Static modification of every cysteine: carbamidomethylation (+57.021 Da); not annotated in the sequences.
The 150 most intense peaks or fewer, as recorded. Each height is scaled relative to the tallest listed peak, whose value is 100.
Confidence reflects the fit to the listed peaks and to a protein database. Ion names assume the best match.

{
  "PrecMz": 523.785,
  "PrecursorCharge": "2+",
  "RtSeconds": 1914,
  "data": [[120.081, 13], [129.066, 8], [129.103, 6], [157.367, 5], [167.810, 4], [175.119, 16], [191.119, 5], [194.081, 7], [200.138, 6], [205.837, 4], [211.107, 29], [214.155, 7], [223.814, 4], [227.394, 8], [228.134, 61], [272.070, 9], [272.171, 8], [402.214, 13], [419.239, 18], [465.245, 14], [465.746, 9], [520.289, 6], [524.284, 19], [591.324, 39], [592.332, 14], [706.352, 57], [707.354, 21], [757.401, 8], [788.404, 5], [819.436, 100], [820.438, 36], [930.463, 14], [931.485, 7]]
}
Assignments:
mz,ion
175.119,y1
419.239,y3
520.289,y4
591.324,y5
706.352,y6
819.436,y7
228.134,b2
402.214,y3-NH3
930.463,y8-NH3
465.245,y8-H2O(2+)
211.107,b2-NH3
200.138,a2
120.081,imm(F)
465.746,y8-H2O(2+) isotope
592.332,y5 isotope
707.354,y6 isotope
820.438,y7 isotope
Ranked matches: {"VQIDATPFR": 0.99}
PTMs: none
Formula: C47H75N13O14
Explained intensity: 80%
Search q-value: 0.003
Precursor neutral mass: 1045.555 Da
Cleavage: one end was not made by the enzyme

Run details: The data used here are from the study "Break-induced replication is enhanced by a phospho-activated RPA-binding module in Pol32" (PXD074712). The study covers Escherichia coli and Saccharomyces cerevisiae. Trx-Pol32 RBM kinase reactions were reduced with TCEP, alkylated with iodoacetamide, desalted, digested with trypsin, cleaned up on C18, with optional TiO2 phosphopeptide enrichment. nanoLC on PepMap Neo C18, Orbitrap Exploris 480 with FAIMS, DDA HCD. Experimental condition: material: recombinant Trx-Pol32 RBM (aa 248-264) fusion protein expressed in E. coli; treatment: in vitro kinase reaction with TAP-tagged Cdc5. Digestion enzyme: trypsin. Acquisition: HCD on Orbitrap Exploris 480.